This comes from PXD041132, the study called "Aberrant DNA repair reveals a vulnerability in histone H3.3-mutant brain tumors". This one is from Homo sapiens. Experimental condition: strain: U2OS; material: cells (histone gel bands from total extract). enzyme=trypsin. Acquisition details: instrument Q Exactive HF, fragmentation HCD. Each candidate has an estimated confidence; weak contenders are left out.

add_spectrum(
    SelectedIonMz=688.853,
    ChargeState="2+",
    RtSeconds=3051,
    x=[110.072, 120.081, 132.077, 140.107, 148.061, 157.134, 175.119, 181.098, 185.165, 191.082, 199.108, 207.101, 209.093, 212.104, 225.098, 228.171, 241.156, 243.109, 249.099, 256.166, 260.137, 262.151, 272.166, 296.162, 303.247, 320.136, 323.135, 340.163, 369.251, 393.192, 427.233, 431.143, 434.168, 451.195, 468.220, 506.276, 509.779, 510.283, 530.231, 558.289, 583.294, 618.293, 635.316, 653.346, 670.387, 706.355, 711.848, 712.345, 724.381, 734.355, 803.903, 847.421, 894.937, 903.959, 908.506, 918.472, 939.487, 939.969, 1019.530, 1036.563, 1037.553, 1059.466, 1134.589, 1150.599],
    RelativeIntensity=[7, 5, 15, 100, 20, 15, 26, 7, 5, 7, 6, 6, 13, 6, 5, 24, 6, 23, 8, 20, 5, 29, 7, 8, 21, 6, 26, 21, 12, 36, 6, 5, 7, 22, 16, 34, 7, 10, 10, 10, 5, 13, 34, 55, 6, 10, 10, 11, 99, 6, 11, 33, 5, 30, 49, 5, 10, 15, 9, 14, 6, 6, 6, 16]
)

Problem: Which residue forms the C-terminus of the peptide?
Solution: R, arginine.

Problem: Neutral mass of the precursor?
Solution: (m/z − 1.00728) × 2 = 1375.691 Da.

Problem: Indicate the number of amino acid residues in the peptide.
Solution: Number of residues: 11.

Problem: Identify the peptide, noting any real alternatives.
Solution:
* EPNQK(+56.03)AFLMSR (fairly high)

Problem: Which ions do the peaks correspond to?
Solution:
imm. F 120.081
y1 175.119
a2 199.108
b2-H2O 209.093
int(PN) 212.104
int(K(+56.03)A-CO) 228.171
int(NQ) 243.109
int(K(+56.03)A) 256.166
y2 262.151
b3-H2O 323.135
int(PNQ) 340.163
y3 393.192
int(NQK(+56.03)) 427.233
b4-H2O 451.195
y4 506.276
y8-H2O^2+ 509.779
b5-H2O 635.316
y5 653.346
b6-H2O 706.355
y6 724.381
y7 908.506
y8-NH3 1019.530
y8 1036.563
y9 1150.599

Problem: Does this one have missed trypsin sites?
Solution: None.

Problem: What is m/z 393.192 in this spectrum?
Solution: You are looking at y3 at m/z 393.192, which corresponds to the last 3 residues (MSR), charge 1+.

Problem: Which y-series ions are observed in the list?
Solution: y1, y2, y3, y4, y5, y6, y7, y8 and y9.

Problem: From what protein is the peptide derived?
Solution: Neurolysin, mitochondrial (NLN, Q9BYT8), residues 689 to 699.